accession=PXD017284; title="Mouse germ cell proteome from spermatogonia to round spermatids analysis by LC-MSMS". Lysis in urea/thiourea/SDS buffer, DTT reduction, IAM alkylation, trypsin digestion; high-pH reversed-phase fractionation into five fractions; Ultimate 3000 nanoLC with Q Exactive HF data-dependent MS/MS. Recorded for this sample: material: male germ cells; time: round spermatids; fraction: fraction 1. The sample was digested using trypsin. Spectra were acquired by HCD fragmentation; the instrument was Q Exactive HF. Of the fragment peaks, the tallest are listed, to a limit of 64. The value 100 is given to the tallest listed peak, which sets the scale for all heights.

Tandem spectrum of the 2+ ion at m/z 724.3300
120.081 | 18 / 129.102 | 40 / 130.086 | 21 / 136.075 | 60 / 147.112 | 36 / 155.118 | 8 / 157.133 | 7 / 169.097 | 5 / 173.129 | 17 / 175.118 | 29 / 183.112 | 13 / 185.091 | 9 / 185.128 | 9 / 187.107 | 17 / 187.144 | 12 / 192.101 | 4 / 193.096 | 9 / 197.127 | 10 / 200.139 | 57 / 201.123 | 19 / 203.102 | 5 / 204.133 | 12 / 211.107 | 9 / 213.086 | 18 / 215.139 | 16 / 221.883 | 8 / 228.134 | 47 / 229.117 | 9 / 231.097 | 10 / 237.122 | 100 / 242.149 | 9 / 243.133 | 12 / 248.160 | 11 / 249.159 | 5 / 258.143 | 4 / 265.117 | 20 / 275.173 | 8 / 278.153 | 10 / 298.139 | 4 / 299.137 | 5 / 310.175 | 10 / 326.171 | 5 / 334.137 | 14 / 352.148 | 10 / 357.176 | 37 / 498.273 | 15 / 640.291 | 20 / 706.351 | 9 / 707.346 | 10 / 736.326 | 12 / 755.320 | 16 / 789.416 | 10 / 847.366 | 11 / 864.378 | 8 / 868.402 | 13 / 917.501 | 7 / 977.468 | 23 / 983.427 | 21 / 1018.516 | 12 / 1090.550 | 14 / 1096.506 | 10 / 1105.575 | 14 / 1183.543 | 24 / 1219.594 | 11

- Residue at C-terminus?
  K, that is, lysine.

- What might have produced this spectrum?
  TYSLDLDGGSEYK (confidence 99%)

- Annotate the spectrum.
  {"147.112": "y1+", "310.175": "y2+", "640.291": "y6+", "755.320": "y7+", "868.402": "y8+", "983.427": "y9+", "1096.506": "y10+", "1183.543": "y11+", "265.117": "b2+", "352.148": "b3+", "129.102": "y1-H2O+", "130.086": "y1-NH3+", "334.137": "b3-H2O+", "237.122": "a2+", "136.075": "immonium Y"}
Probable co-eluting peptide: NLEILQNQTDMK/2 at m/z 723.86, with b2+ 228.134, y2+ 278.153, b3+ 357.176, y6+ 736.326, y8+ 977.468, y9+ 1090.550, y10+ 1219.594